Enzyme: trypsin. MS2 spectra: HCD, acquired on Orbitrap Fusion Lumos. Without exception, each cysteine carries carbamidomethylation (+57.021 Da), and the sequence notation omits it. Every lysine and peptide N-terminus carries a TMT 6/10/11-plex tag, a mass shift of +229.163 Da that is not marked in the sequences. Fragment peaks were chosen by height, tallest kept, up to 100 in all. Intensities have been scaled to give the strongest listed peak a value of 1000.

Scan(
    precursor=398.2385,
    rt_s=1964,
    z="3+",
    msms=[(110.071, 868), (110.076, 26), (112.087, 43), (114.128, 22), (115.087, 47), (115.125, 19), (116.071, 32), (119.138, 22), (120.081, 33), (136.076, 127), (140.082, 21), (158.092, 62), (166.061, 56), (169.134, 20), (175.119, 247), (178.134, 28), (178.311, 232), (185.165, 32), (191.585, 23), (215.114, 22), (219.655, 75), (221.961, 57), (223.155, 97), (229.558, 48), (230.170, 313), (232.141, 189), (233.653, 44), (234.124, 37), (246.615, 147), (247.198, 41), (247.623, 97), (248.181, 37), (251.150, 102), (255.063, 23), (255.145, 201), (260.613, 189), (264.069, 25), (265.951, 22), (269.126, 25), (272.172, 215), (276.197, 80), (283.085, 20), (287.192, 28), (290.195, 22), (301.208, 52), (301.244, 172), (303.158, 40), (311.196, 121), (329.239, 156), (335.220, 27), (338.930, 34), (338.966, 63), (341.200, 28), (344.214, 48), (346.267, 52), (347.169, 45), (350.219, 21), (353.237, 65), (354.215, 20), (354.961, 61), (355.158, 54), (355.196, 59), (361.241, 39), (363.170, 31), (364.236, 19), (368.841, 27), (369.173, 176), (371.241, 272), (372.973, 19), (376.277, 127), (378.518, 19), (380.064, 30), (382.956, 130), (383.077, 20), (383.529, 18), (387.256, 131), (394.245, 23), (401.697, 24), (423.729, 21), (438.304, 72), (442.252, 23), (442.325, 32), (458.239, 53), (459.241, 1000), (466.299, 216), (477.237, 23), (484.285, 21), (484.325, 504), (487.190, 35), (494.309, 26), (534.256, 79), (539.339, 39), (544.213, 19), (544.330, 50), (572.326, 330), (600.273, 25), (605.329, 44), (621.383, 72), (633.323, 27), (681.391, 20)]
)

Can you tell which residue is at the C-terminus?
R = arginine.

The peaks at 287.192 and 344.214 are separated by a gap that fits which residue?
Spacing 57.022 -> glycine (G), residue mass 57.021.

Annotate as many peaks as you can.
175.119 is y1 +R | 272.172 is y2 +P | 371.241 is y3 +V | 484.325 is y4 +I | 621.383 is y5 +H | 311.196 is y5^2 | 287.192 is b1 +G | 344.214 is b2 +G | 459.241 is b3 +D | 572.326 is b4 +L | 355.196 is b5^2 +H | 158.092 is y1-NH3 | 255.145 is y2-NH3 | 354.215 is y3-NH3 | 544.330 is a4 | 223.155 is int LH-CO | 251.150 is int LH | 350.219 is int HIV | 364.236 is int LHI | 110.071 is imm. H | 112.087 is imm. R-NH3 | 230.170 is whole tag

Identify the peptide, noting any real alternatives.
GGDLHIVPR
Estimated confidence: 99%

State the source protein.
Protein ecdysoneless homolog (At5g65490, Q9LSM5), residues 149 to 157 (shared; other genes: 3).

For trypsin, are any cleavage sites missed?
Count: 0.